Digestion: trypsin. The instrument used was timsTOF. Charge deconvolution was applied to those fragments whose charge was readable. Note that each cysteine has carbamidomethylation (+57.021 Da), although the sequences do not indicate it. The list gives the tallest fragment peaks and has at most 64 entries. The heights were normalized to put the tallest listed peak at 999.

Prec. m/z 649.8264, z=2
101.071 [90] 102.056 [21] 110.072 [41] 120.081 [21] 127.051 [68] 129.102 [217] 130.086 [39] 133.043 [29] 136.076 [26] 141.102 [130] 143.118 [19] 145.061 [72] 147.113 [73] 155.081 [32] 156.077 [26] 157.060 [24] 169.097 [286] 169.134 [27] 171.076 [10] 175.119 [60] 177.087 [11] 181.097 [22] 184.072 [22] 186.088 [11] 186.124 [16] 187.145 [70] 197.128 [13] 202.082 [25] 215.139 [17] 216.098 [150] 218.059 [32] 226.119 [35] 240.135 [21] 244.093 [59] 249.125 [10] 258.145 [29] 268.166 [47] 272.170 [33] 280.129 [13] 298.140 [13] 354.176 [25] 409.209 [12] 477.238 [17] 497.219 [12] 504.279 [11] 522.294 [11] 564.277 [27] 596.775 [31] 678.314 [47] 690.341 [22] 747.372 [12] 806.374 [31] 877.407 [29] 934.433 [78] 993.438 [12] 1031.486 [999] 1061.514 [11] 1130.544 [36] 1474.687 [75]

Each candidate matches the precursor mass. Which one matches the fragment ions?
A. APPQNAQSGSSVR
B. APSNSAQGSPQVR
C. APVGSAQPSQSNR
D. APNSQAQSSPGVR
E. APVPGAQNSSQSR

The answer is E. Per candidate, the matched b and y ions number 3 for A, 3 for B, 5 for C, 3 for D and 11 for E.

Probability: 99%
Assigned peaks: imm Q (101.071); a2 (141.102); internal PG (155.081); b2 (169.097); internal PV-CO (169.134); y1 (175.119); internal NS-H2O (184.072); internal PV (197.128); internal NS (202.082); internal SQ (216.098); internal PGA (226.119); b3 (268.166); internal PGAQ (354.176); y4 (477.238); y5 (564.277); y6 (678.314); y7 (806.374); y8 (877.407); y9 (934.433); y10 (1031.486); y11 (1130.544)